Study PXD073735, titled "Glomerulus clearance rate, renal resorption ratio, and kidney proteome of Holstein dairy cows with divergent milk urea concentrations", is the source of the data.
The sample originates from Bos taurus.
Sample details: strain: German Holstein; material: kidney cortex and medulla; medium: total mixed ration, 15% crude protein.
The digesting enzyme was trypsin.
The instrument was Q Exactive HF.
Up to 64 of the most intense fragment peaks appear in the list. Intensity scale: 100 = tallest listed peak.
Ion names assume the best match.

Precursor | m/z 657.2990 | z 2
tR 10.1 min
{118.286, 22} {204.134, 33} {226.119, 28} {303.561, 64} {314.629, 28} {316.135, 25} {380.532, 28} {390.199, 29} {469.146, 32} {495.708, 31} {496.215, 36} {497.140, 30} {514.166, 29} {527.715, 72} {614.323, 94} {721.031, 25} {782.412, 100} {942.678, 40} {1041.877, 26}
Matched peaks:
y2+: 204.134
y6+: 614.323
y8+: 782.412
b4-H2O+: 514.166
Candidate sequences:
1. EC[+71.0371]NNPAPQQGGK (high, 90%)
Modifications: propionamide on C2
Formula: C52H84N18O20S
Calculated monoisotopic mass: 1312.5830 Da
Mass error: +0.3 ppm
Explained intensity: 33%
Backbone bonds with an ion: 3 of 11
Source protein: Complement component C6 (C6, Q29RU4)
Protein positions: 588-599
Organism: Bos taurus
Observed mass: 1312.583 Da
Residues the ladder does not order: E1-N4, P5-A6, P7-G10, G11-K12